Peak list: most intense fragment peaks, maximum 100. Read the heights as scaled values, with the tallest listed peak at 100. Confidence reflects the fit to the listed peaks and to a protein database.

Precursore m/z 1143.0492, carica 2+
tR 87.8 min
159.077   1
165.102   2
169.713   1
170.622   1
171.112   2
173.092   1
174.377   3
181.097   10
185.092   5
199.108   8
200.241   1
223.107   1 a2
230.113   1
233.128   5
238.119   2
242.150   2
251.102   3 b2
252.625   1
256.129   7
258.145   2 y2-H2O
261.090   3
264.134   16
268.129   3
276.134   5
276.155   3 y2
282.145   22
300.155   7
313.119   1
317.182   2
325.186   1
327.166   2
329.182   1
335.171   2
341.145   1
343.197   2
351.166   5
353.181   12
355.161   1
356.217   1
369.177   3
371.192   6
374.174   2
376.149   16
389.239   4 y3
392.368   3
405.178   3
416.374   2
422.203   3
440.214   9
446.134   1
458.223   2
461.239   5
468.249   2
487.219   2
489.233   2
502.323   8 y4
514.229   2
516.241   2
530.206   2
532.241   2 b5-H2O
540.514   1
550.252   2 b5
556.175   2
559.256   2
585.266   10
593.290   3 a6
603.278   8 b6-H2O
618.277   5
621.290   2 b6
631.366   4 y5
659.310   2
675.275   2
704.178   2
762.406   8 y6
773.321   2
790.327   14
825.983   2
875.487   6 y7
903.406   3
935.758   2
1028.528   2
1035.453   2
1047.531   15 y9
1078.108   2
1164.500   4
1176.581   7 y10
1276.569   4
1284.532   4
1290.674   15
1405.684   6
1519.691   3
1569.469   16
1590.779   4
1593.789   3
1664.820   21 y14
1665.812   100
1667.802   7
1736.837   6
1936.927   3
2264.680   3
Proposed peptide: YSPTTAPYDIEGDIMELLEK (prob. 99%)
Formula: C102H157N21O36S
Precursor mass error: +0.8 ppm
Backbone bonds with an ion: 11 of 19
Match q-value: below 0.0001
Observed mass: 2284.084 Da
Residues whose order the peaks leave open: Y1-S2, P3-T5, P7-I10, G12-D13, E19-K20

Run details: The origin of the sample is Schistosoma mansoni. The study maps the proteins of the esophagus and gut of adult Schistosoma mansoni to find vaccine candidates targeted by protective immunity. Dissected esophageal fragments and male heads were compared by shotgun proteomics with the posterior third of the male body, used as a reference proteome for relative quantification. Recorded for this sample: material: esophageal fragment; time: adult, 45 days after mouse infection. Digest: trypsin.